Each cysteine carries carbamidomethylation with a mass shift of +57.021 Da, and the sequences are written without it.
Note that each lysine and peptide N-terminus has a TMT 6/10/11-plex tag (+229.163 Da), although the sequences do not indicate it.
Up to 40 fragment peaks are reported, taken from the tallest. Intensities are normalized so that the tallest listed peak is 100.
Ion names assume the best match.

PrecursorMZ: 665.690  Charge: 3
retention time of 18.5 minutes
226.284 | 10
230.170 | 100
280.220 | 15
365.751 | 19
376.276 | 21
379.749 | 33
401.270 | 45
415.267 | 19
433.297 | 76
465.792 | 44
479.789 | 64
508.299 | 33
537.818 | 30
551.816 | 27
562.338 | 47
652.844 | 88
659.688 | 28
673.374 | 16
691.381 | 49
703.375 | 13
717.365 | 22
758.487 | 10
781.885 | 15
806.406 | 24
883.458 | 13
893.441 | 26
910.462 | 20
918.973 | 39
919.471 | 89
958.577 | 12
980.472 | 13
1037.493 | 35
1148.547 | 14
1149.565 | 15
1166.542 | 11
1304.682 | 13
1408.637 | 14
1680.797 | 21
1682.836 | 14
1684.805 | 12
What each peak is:
376.276	y1
433.297	y2
562.338	y3
691.381	y4
806.406	y5
893.441	y6
980.472	y7
1037.493	y8
1166.542	y9
1408.637	y12
758.487	b3
379.749	b3 2+
415.267	b4 2+
958.577	b5
479.789	b5 2+
508.299	b6 2+
551.816	b7 2+
1304.682	b9
652.844	b9 2+
717.365	b10 2+
781.885	b11 2+
673.374	y4-H2O
659.688	parent-H2O 3+
230.170	intact tag
Plausible peptides:
1. KGNAEGSSDEEGK | confident, 99%
Modified residues: only the fixed ones
Elemental formula: C74[13C]12H142N19[15N]3O31
Monoisotopic mass: 1994.0525 Da
Explained intensity: 66%
Taxon: Homo sapiens
Neutral mass: 1994.048 Da

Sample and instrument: Source organism: Homo sapiens. Sample conditions: strain: SaOS-2; material: osteosarcoma cells; tmt mix: MST4 overexpression and empty vector control, three replicates each. Protein cleavage by trypsin. Fragment spectra were generated by HCD and measured on Orbitrap Fusion.